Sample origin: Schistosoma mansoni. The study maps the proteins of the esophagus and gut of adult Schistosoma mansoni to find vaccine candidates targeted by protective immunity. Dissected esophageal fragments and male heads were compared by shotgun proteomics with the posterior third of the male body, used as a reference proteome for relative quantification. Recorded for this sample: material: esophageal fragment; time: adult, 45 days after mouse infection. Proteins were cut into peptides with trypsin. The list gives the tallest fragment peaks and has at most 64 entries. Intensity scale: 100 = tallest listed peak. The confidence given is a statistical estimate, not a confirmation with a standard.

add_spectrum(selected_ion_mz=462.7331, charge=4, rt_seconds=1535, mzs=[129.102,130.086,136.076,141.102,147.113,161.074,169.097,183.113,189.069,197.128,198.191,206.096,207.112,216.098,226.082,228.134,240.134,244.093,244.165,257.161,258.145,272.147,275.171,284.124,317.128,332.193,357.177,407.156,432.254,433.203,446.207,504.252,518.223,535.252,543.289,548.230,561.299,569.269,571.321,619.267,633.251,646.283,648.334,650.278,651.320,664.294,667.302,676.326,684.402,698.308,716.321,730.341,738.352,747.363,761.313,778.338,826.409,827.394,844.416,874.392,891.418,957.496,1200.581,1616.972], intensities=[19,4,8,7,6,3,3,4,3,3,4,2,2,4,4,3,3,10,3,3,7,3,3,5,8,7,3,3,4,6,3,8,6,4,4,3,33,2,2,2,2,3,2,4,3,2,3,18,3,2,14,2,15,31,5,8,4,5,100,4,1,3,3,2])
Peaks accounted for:
- y7, 844.416
- y4, 561.299
- y6, 747.363
- y1-H2O, 129.102
- y5, 676.326
- internal NE, 244.093
- imm(Y), 136.076
- y2-H2O, 258.145
- internal PA-CO, 141.102
- y1, 147.113
- y7-NH3, 827.394
- internal PAD, 284.124
- b7-NH3, 874.392
- y7-H2O, 826.409
- y1-NH3, 130.086
- internal NE-CO, 216.098
- y3, 432.254
- internal NEYK, 535.252
- y4-H2O, 543.289
- internal NE-H2O, 226.082
- b3, 357.177
- y8, 957.496
- internal PA, 169.097
- b2, 228.134
- y10, 1200.581
- y4-H2O++, 272.147
- internal NEY, 407.156
- b5, 648.334
- internal PADERE, 698.308
- internal PADER, 569.269
- y6-NH3, 730.341
- b7, 891.418
Likeliest peptide: INEYKDQLPADEREK
Confidence in the match: confident
Other candidates: none
Precursor mass error: -1.5 ppm | Intensity explained: 69% | Backbone bonds with an ion: 10 of 14 | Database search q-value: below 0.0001 | Species: Schistosoma mansoni